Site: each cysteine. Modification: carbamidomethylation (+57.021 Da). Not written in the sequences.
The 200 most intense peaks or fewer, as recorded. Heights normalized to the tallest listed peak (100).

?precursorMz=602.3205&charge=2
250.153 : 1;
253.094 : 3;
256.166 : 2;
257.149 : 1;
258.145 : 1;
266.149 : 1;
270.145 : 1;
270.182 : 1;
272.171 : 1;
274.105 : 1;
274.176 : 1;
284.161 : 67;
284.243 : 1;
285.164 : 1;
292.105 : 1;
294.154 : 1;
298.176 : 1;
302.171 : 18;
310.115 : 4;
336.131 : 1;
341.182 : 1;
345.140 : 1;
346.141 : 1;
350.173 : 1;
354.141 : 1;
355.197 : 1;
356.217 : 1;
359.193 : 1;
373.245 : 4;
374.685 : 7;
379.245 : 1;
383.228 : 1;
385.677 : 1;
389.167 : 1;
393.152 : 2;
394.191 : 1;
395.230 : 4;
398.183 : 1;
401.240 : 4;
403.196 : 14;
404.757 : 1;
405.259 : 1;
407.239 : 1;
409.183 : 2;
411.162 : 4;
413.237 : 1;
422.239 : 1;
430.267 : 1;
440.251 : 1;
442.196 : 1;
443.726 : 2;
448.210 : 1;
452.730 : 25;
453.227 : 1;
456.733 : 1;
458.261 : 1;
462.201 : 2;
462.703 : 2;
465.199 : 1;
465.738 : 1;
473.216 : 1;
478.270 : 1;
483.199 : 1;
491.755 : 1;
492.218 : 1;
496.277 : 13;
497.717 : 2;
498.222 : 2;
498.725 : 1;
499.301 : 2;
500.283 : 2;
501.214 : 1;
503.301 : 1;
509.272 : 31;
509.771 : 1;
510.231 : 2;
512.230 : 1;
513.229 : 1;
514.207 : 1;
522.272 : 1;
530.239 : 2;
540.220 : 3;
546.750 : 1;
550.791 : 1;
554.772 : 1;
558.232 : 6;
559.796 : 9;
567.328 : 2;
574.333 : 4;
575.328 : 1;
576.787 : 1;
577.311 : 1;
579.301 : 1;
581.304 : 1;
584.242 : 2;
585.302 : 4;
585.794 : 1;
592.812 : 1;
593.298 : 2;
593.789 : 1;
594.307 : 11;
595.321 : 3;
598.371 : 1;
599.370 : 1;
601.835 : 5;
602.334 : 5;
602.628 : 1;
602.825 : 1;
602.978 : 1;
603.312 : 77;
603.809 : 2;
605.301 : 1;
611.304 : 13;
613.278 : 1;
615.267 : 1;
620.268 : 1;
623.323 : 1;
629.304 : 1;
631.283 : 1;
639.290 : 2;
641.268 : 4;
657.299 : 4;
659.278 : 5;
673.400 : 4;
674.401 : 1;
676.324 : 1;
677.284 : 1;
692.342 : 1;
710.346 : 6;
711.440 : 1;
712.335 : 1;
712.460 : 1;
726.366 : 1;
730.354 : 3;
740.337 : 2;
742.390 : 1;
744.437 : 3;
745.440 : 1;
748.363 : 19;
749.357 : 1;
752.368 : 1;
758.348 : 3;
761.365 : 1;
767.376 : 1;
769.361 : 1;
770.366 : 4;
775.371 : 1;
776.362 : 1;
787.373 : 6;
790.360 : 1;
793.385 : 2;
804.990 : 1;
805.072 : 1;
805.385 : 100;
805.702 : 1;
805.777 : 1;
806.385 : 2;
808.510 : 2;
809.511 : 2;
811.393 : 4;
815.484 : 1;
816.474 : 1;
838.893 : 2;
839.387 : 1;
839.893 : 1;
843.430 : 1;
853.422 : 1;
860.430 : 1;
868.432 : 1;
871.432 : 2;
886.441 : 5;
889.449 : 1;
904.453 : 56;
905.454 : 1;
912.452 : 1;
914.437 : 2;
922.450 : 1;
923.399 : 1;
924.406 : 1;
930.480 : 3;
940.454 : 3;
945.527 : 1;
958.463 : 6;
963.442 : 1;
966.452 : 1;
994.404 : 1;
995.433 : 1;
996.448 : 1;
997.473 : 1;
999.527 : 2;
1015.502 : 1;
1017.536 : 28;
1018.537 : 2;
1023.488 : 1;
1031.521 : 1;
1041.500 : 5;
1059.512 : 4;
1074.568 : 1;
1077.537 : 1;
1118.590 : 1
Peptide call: SVSDAAVATQVR
Assignment confidence: highly likely
Error: +0.8 ppm; Intensity explained: 11%; Bonds covered: 6 of 11; Protein: Uncharacterized protein (MXAN_1177, Q1DD36); Residues: 60-71; Protein's organism: Myxococcus xanthus; Precursor neutral mass: 1202.626 Da
Marked peaks: 389.167: b4; 442.196: b5-H2O; 503.301: y4; 509.272: y10^2; 509.771: y10^2 M+1; 513.229: b6-H2O; 574.333: y5; 673.400: y6; 674.401: y6 M+1; 744.437: y7; 745.440: y7 M+1; 815.484: y8; 912.452: b10-H2O; 999.527: y10-H2O; 1017.536: y10; 1018.537: y10 M+1
Further peaks fit a co-eluting peptide: STLVGHDTFTK, charge 2, m/z 603.31; its peaks: 302.171: b3; 395.230: y3; 401.240: b4; 458.261: b5; 496.277: y4; 595.321: b6; 611.304: y5; 710.346: b7; 748.363: y6; 805.385: y7; 811.393: b8; 904.453: y8; 958.463: b9; 1059.512: b10; 1118.590: y10

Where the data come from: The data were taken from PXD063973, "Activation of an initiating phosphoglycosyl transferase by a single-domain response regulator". The material is from Myxococcus xanthus DK 1622. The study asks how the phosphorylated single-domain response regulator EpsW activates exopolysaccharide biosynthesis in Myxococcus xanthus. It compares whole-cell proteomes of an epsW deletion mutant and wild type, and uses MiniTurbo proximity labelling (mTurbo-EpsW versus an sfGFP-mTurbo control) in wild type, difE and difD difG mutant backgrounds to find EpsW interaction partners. Sample details: strain: DK1622 background; material: cells. Protease used: trypsin. Precursors were fragmented using HCD; instrument: Orbitrap Exploris 480.